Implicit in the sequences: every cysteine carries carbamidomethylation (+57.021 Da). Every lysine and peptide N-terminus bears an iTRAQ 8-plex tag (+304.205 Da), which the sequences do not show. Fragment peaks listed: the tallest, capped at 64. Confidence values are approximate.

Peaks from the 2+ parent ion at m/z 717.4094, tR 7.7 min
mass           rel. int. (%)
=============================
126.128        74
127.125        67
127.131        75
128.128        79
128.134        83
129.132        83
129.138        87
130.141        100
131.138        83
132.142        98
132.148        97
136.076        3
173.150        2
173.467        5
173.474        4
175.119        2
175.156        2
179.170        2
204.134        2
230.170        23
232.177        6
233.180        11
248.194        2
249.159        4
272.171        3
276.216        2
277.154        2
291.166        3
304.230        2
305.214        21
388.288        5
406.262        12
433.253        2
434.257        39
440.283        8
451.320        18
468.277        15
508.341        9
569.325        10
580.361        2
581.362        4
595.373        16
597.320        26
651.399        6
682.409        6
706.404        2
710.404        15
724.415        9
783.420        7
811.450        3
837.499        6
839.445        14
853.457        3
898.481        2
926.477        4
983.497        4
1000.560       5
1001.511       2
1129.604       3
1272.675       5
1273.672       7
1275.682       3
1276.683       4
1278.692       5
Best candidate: EYLESGK
Match confidence: 0.50
Other contenders: EYIESGK, 0.50
Leucine and isoleucine cannot be told apart here.
Assigned peaks, assuming the first:
| m/z | ion |
|---|---|
| 136.076 | imm. Y |
| 305.214 | cleaved tag |
| 406.262 | a_1 |
| 434.257 | b_1 |
| 451.320 | y_1 |
| 508.341 | y_2 |
| 569.325 | a_2 |
| 595.373 | y_3 |
| 597.320 | b_2 |
| 682.409 | a_3 |
| 706.404 | y_4-H2O |
| 710.404 | b_3 |
| 724.415 | y_4 |
| 811.450 | a_4 |
| 837.499 | y_5 |
| 839.445 | b_4 |
| 898.481 | a_5 |
| 926.477 | b_5 |
| 983.497 | b_6 |
| 1000.560 | y_6 |

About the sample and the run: Sampled organism(s): Saccharomyces cerevisiae. enzyme=trypsin. Dissociation method: HCD.